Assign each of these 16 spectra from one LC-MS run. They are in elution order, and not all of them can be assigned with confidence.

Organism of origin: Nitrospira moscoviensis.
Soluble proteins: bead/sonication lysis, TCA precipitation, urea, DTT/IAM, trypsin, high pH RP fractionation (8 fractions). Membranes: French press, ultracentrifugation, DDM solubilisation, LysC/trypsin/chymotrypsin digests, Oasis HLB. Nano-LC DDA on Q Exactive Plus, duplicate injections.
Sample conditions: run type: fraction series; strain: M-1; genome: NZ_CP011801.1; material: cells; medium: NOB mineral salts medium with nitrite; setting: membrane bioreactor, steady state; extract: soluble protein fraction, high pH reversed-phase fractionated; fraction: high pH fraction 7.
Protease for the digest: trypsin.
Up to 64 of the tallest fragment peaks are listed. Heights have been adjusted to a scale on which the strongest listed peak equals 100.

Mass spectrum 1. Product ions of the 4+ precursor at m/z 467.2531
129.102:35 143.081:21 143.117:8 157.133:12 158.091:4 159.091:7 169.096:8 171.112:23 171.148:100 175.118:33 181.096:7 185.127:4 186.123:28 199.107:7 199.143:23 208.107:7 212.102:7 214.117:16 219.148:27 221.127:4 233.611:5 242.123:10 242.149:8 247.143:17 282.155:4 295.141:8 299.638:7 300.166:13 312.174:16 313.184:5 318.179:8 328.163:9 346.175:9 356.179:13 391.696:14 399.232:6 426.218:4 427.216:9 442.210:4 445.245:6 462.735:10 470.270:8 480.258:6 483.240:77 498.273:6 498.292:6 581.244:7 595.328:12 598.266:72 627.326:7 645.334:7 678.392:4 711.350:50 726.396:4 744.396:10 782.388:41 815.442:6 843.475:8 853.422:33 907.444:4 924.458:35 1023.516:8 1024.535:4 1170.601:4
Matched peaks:
y1 +R: 175.118
y2 +H: 312.174
y3 +N: 426.218
y4 +G: 483.240
y4²⁺: 242.123
y5 +N[+0.9840]: 598.266
y5²⁺: 299.638
y6 +L: 711.350
y6²⁺: 356.179
y7 +A: 782.388
y7²⁺: 391.696
y8 +A: 853.422
y8²⁺: 427.216
y9 +A: 924.458
y9²⁺: 462.735
y11 +FV: 1170.601
b2 +VV: 199.143
b8: 843.475
y1-NH3: 158.091
y4-NH3²⁺: 233.611
y5-NH3: 581.244
y12-H2O²⁺: 627.326
b7-H2O: 678.392
a2: 171.148
int AA: 143.081
int VA-CO: 143.117
int AL-CO: 157.133
int VA: 171.112
int PT-H2O: 181.096
int AL: 185.127
int GK: 186.123
int PT: 199.107
int NP: 212.102
int AAA: 214.117
int FV-CO: 219.148
int VAA: 242.149
int FV: 247.143
int GKN: 300.166
int VAAA: 313.184
int FVA: 318.179
int PTF-H2O: 328.163
int PTF: 346.175
int VGKN: 399.232
int PTFV: 445.245
Suggested sequence: VVGKNPTFVAAALN[+0.9840]GNHR
Assignment confidence: 99%
Modifications: deamidation on N14 | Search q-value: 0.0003 | Source protein: Cyanate hydratase (cynS, A0A0K2GAS4) | Organism: Nitrospira moscoviensis | Precursor neutral mass: 1864.983 Da

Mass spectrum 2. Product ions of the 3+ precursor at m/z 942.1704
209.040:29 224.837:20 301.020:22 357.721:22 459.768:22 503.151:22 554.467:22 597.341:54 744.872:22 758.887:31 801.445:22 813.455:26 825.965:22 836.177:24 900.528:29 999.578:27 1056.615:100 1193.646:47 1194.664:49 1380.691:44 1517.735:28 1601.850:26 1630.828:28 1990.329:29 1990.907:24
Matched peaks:
y7: 801.445
y8 +V: 900.528
y9 +V: 999.578
y10 +G: 1056.615
y11²⁺ +H: 597.341
b14²⁺: 758.887
Suggested sequence: EAADFLGPRPVPEHLHGVVNVQSVVR picked at isotope +2
Assignment confidence: 60%
Alternatives: something unlisted (40%)
Precursor neutral mass: 2823.489 Da (M+2 peak)

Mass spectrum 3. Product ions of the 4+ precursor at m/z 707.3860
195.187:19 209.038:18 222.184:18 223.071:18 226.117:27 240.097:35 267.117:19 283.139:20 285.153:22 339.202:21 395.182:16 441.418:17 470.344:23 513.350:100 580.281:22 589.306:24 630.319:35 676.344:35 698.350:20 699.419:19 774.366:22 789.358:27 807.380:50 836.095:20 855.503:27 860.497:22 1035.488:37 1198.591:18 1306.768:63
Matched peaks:
y4: 513.350
y6 +AD: 699.419
y8 +GV: 855.503
y13: 1306.768
y17²⁺: 860.497
b7: 789.358
b9 +FV: 1035.488
b2-NH3: 240.097
int PAG: 226.117
int PAGL: 339.202
Suggested sequence: QQGQTVM[+15.9949]FVAIDGKPAGLLGVADPIKR picked at isotope +1
Assignment confidence: 90%
Modifications: oxidation on M7 | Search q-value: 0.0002 | Source protein: P-type copper-exporting ATPase (actP, A0A0K2GE73) | Organism: Nitrospira moscoviensis | Precursor neutral mass: 2825.515 Da (M+1 peak)

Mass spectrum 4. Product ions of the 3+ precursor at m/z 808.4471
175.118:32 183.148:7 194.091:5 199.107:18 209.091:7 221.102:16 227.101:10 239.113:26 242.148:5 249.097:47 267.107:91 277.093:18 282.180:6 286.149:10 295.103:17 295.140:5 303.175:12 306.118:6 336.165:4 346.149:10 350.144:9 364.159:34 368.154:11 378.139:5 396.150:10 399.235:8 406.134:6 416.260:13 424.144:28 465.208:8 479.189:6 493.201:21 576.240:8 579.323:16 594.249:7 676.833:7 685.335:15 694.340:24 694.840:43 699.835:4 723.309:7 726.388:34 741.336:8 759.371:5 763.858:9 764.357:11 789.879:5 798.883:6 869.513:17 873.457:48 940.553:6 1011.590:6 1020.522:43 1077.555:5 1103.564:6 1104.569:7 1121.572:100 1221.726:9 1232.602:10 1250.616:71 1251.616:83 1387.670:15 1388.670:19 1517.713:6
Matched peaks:
y1 +R: 175.118
y9: 869.513
y10 +A: 940.553
y11 +A: 1011.590
y13 +PL: 1221.726
Suggested sequence: KLVDIGC[+57.0215]PAVM[+15.9949]PLAAPIGSGLGIR picked at isotope +2
Assignment confidence: 55%
Alternatives: something unlisted (45%)
Precursor neutral mass: 2422.319 Da (M+2 peak)

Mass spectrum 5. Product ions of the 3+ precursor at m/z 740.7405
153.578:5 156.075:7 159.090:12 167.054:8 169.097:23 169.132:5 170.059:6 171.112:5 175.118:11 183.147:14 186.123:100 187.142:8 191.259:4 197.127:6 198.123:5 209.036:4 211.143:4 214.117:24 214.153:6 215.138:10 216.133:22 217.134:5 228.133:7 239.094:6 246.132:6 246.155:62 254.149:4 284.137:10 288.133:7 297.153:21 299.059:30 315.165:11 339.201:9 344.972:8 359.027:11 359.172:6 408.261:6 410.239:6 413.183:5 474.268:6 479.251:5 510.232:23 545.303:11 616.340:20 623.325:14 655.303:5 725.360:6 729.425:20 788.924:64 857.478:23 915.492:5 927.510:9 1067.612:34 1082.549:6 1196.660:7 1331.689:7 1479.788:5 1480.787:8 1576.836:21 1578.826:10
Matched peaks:
y1 +R: 175.118
y2 +A: 246.155
y4 +LD: 474.268
y5 +A: 545.303
y6 +A: 616.340
y7 +L: 729.425
y8 +Q: 857.478
y10 +PI: 1067.612
y11 +E: 1196.660
y13 +PW: 1479.788
y14 +P: 1576.836
y14²⁺: 788.924
b2 +NV: 214.117
b3 +T: 315.165
b3-H2O: 297.153
b4-H2O: 410.239
a2: 186.123
int PI-CO: 183.147
int TL-CO: 187.142
int TL-H2O: 197.127
int SK-H2O: 198.123
int PI: 211.143
int TL: 215.138
int SK: 216.133
int PW: 284.137
int PIQ: 339.201
int PWE: 413.183
int PPWE: 510.232
imm(W): 159.090
int SK+i: 217.134
y13+i: 1480.787
Suggested sequence: NVTLSKPPWEPIQLAALDAR picked at isotope +1
Assignment confidence: 99%
Modifications: none | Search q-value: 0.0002 | Source protein: Type II secretion system protein GspN (NITMOv2_2112, A0A0K2GCE7) | Organism: Nitrospira moscoviensis | Precursor neutral mass: 2219.200 Da (M+1 peak)

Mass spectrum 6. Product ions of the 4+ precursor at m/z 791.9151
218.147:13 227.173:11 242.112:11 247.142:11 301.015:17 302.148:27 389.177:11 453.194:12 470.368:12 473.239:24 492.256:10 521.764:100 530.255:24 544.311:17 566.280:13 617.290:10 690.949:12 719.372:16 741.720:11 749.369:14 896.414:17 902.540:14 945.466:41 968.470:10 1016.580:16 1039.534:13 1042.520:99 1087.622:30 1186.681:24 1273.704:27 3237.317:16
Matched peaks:
y2 +AK: 218.147
y7: 719.372
y9 +PE: 945.466
y9²⁺: 473.239
y10 +P: 1042.520
y10²⁺: 521.764
b2 +LL: 227.173
b9: 902.540
b10 +N: 1016.580
b11 +A: 1087.622
b11²⁺: 544.311
b12 +V: 1186.681
b13 +S: 1273.704
y4-NH3: 389.177
int PPEE: 453.194
int PPEEL: 566.280
Suggested sequence: LLAPHGITVNAVSP[+15.9949]GFIDSGSAPPEELAGMAK picked at isotope +2
Assignment confidence: 90%
Modifications: oxidation on P14 | Source protein: 3-oxoacyl-(Acyl-carrier-protein) reductase (fabG, A0A0K2GHN6) | Organism: Nitrospira moscoviensis | Precursor neutral mass: 3163.631 Da (M+2 peak)

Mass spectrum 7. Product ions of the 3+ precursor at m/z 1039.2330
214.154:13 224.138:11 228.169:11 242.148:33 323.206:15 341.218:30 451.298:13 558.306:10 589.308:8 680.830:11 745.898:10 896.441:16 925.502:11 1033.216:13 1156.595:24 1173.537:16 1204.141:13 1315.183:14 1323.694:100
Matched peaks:
y11: 1156.595
y25²⁺: 1323.694
y26³⁺ +K: 925.502
b2 +QL: 242.148
b3 +V: 341.218
y25-NH3²⁺: 1315.183
b2-H2O: 224.138
b3-H2O: 323.206
b4-H2O: 451.298
a2: 214.154
precursor-NH3³⁺: 1033.216
int VK: 228.169
Suggested sequence: QLVKPGSPVLVMDLLRPDSPEAAQAIVDR picked at isotope +1
Assignment confidence: 60%
Alternatives: something unlisted (40%)
Precursor neutral mass: 3114.677 Da (M+1 peak)

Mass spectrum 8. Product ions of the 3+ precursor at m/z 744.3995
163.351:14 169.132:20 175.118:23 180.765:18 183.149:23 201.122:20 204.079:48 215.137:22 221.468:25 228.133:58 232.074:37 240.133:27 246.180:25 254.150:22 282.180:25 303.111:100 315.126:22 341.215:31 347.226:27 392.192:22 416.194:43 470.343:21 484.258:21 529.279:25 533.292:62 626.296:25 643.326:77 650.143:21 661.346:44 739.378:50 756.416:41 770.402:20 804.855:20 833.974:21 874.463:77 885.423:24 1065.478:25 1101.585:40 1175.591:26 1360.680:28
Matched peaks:
y2 +VK: 246.180
y3 +T: 347.226
y5 +GE: 533.292
y6 +Q: 661.346
y8 +NV: 874.463
y11 +GGI: 1101.585
y14 +GTT: 1360.680
b2 +C[+57.0215]A: 232.074
b3 +A: 303.111
b4 +L: 416.194
b5 +L: 529.279
b6 +N: 643.326
b7 +L: 756.416
b6-NH3: 626.296
b7-NH3: 739.378
a2: 204.079
int TV: 201.122
int LN: 228.133
int QGE: 315.126
int LLN: 341.215
Suggested sequence: C[+57.0215]AALLNLLGTTGGINVQGETVK picked at isotope +2
Assignment confidence: 99%
Modifications: carbamidomethylation on C1 | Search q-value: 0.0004 | Source protein: Fructose-1,6-bisphosphatase class 1 (fbp, A0A0K2GFZ5) | Organism: Nitrospira moscoviensis | Precursor neutral mass: 2230.177 Da (M+2 peak)

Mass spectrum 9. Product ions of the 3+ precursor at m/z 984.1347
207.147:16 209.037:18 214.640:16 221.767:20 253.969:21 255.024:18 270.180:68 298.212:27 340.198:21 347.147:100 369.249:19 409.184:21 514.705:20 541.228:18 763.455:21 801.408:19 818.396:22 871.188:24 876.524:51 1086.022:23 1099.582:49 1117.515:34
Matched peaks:
y21²⁺: 1117.515
b3 +GIV: 270.180
b4 +V: 369.249
Suggested sequence: GIVVMN[+0.9840]TPGGNTVTTAEHTLSM[+15.9949]IC[+57.0215]AMAR picked at isotope +1
Assignment confidence: 30%
Alternatives: GIVVMNTPGGNTVTTAEHTLSM[+15.9949]IC[+57.0215]AMAR picked at isotope +2 (20%); GIVVMNTPGGNTVTTAEHTLSMIC[+57.0215]AM[+15.9949]AR picked at isotope +2 (5%); something unlisted (45%)
Precursor neutral mass: 2949.382 Da (M+1 peak)

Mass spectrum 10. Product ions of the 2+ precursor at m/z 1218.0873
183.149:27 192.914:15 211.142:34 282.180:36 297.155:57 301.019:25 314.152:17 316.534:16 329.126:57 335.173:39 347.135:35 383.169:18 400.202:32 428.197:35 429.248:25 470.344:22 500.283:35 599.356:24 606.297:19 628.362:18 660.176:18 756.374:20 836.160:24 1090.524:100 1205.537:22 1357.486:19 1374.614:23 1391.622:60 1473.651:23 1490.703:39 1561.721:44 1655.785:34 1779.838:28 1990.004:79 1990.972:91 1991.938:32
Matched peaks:
y3 +GMK: 335.173
y5 +RN[+0.9840]: 606.297
y10: 1090.524
y11 +D: 1205.537
y12 +W: 1391.622
y13 +V: 1490.703
y14 +A: 1561.721
y16 +AF: 1779.838
y18 +PI: 1990.004
b4: 347.135
y12-NH3: 1374.614
y13-NH3: 1473.651
b4-H2O: 329.126
b5-H2O: 428.197
int PI-CO: 183.149
int PI: 211.142
int PIA: 282.180
int PIAF: 429.248
int PIAFA: 500.283
Suggested sequence: AGMSVPIAFAVWDGANIERN[+0.9840]GMK
Assignment confidence: 85%
Alternatives: AGMSVPIAFAVWDGANIER[+0.9840]NGMK (5%)
Positional isomers that this scan does not fully resolve.
Modifications: deamidation on N20 | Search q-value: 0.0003 | Source protein: Putative Nitrite oxidoreductase, membrane subunit (NITMOv2_3624, A0A0K2GGE5) | Organism: Nitrospira moscoviensis | Precursor neutral mass: 2434.160 Da

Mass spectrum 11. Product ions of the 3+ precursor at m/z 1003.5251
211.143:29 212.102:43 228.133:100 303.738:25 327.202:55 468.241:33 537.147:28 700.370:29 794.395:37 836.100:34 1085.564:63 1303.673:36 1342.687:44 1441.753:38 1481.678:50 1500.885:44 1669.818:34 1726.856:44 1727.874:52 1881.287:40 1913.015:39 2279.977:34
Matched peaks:
y9: 1085.564
y11 +QE: 1342.687
y12 +V: 1441.753
y15 +GDI: 1726.856
b2 +NL: 228.133
b3 +V: 327.202
y25-H2O²⁺: 1303.673
Suggested sequence: NLVGADQATGAVAIGDIVQEGQTVQFHLR picked at isotope +1
Assignment confidence: 60%
Alternatives: something unlisted (40%)
Precursor neutral mass: 3007.553 Da (M+1 peak)

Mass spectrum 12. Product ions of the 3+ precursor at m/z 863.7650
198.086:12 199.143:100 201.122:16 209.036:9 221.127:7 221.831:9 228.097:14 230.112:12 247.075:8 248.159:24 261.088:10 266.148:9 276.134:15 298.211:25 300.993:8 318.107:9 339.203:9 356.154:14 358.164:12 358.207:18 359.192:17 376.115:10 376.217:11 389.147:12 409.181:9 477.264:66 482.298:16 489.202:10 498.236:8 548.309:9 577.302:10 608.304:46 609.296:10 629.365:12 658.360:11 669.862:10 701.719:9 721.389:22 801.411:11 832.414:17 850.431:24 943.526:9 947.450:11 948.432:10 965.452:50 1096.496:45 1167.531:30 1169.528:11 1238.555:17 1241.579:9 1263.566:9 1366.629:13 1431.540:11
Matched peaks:
y2 +TK: 248.159
y3 +Q: 376.217
y4 +T: 477.264
y5 +M: 608.304
y6 +L: 721.389
y7 +E: 850.431
y8 +D: 965.452
b2 +VV: 199.143
b3 +V: 298.211
y3-H2O: 358.207
y3-NH3: 359.192
y7-H2O: 832.414
y8-H2O: 947.450
y8-NH3: 948.432
b5-H2O: 482.298
b6-H2O: 629.365
b9-H2O: 943.526
int VT: 201.122
int TQ: 230.112
int FQ: 276.134
int DELM: 489.202
Suggested sequence: VVVTTFQSVSGTGAAAM[+15.9949]DELMTQTK picked at isotope +1
Assignment confidence: 90%
Modifications: oxidation on M17 | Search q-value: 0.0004 | Source protein: Aspartate-semialdehyde dehydrogenase (asd, A0A0K2G9M1) | Organism: Nitrospira moscoviensis | Precursor neutral mass: 2588.273 Da (M+1 peak)

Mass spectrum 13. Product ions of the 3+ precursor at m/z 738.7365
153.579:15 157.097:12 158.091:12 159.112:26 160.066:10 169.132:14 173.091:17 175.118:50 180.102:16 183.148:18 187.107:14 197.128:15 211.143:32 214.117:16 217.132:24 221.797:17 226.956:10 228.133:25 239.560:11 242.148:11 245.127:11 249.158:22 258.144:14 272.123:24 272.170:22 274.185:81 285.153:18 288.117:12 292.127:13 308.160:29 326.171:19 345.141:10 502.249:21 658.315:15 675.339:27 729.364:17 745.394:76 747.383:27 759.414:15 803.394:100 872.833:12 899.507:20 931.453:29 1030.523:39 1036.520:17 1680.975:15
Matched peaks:
y1 +R: 175.118
y2 +V: 274.185
y6: 675.339
y8 +GA: 803.394
y9 +Q: 931.453
y10 +V: 1030.523
b2 +SV: 187.107
y1-NH3: 158.091
b6-H2O: 658.315
a2: 159.112
int NVA: 285.153
Suggested sequence: SVFENVALPLIVQGASAQDVR picked at isotope +1
Assignment confidence: 90%
Modifications: none | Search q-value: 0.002 | Source protein: Cell division ATP-binding protein FtsE (ftsE, A0A0K2GG77) | Organism: Nitrospira moscoviensis | Precursor neutral mass: 2213.188 Da (M+1 peak)

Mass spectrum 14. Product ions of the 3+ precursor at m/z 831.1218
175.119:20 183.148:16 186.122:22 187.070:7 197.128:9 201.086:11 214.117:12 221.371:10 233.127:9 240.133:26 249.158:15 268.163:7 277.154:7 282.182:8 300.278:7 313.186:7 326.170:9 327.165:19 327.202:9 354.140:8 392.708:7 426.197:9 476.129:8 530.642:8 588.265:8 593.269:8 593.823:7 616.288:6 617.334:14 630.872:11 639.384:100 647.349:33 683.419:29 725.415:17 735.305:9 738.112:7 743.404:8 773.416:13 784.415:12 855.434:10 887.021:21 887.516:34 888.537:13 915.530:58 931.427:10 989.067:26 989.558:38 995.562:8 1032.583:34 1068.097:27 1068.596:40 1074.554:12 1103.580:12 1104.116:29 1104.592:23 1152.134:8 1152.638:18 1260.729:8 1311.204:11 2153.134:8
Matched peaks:
y1 +R: 175.119
y6: 683.419
y11²⁺: 639.384
y13²⁺ +GD: 725.415
y16²⁺ +PLI: 887.021
y17²⁺ +G: 915.530
y18²⁺ +F: 989.067
y19²⁺ +S: 1032.583
y20²⁺ +A: 1068.097
y22²⁺ +PA: 1152.134
b2 +GE: 187.070
b5 +PAA: 426.197
y5-NH3²⁺: 277.154
y11-NH3: 1260.729
y11-NH3²⁺: 630.872
int PAA: 240.133
int GPL: 268.163
int DPI: 326.170
int PAAS: 327.165
y16²⁺+i: 887.516
y20²⁺+i: 1068.596
y22²⁺+i: 1152.638
Suggested sequence: GEPAASFGPLIGDPIRLDLQGPLR picked at isotope +2
Assignment confidence: 90%
Modifications: none | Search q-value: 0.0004 | Source protein: Adenosyl-chloride synthase (NITMOv2_3319, A0A0K2GGF8) | Organism: Nitrospira moscoviensis | Precursor neutral mass: 2490.344 Da (M+2 peak)

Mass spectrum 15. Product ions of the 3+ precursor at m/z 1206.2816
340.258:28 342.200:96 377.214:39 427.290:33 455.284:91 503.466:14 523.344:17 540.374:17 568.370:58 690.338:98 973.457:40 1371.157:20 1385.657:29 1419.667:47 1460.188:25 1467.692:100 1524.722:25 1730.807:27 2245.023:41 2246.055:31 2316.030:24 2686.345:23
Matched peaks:
y3 +TTR: 377.214
y6 +TPD: 690.338
y9 +PAD: 973.457
y14: 1385.657
y29²⁺: 1467.692
b3 +LLD: 342.200
b4 +L: 455.284
b5 +L: 568.370
a4: 427.290
a5: 540.374
int LLL: 340.258
Suggested sequence: LLDLLLPPPPPRPGFFDTAGDAAAQAPADTPDTTR picked at isotope +2
Assignment confidence: 55%
Alternatives: something unlisted (45%)
Precursor neutral mass: 3615.823 Da (M+2 peak)

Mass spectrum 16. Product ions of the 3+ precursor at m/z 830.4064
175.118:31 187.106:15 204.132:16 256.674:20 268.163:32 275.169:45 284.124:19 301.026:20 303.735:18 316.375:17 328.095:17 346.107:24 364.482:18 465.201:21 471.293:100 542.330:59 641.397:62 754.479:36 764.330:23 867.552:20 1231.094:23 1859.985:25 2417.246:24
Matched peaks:
y2 +GK: 204.132
y3 +A: 275.169
y5 +PV: 471.293
y6 +A: 542.330
y7 +V: 641.397
y8 +L: 754.479
y9 +L: 867.552
b2 +VS: 187.106
b4 +DY: 465.201
b3-H2O: 284.124
int VAP: 268.163
Suggested sequence: VSDYFDMAVDSPYMLLVAPVAGK picked at isotope +1
Assignment confidence: 90%
Modifications: none | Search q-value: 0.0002 | Source protein: Carbamoyltransferase (NITMOv2_0344, A0A0K2G849) | Organism: Nitrospira moscoviensis | Precursor neutral mass: 2488.197 Da (M+1 peak)